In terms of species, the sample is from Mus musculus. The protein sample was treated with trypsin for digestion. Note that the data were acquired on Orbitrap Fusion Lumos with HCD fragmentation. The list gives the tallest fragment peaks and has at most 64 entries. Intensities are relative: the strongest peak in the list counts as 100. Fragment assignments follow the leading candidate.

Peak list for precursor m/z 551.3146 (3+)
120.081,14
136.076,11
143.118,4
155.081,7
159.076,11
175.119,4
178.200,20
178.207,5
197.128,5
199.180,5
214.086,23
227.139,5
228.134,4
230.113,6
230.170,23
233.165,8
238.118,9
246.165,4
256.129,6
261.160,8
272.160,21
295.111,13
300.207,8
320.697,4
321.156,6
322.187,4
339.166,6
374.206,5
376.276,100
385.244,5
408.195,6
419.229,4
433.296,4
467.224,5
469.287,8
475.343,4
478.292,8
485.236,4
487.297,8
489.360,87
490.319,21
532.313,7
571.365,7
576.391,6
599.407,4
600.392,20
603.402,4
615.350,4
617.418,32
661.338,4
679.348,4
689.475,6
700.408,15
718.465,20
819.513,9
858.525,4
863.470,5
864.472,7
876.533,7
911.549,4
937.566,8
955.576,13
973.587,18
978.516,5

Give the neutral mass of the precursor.
M = (m/z − 1.00728) × 3 = 1650.922 Da.

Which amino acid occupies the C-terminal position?
Lysine, written K.

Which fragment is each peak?
376.276  y1+ +K(tmt)
489.360  y2+ +L
617.418  y3+ +Q
718.465  y4+ +T
819.513  y5+ +T
876.533  y6+ +G
973.587  y7+ +P
487.297  y7++
159.076  b2+ +TG
272.160  b3+ +I
385.244  b4+ +I
532.313  b5+ +F
679.348  b6+ +M(ox)
599.407  y3-H2O+
600.392  y3-NH3+
858.525  y6-H2O+
955.576  y7-H2O+
478.292  y7-H2O++
615.350  b6-CH4SO+
661.338  b6-H2O+
155.081  int PG
230.113  int TQ
233.165  int IF-CO
238.118  int PGT-H2O
256.129  int PGT
261.160  int IF
295.111  int FM(ox)
408.195  int IFM(ox)
485.236  int PGTTQ
120.081  immonium F
230.170  intact tag

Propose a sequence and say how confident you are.
TGIIFM(ox)PGTTQLK(tmt), 99%

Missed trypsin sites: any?
None were missed.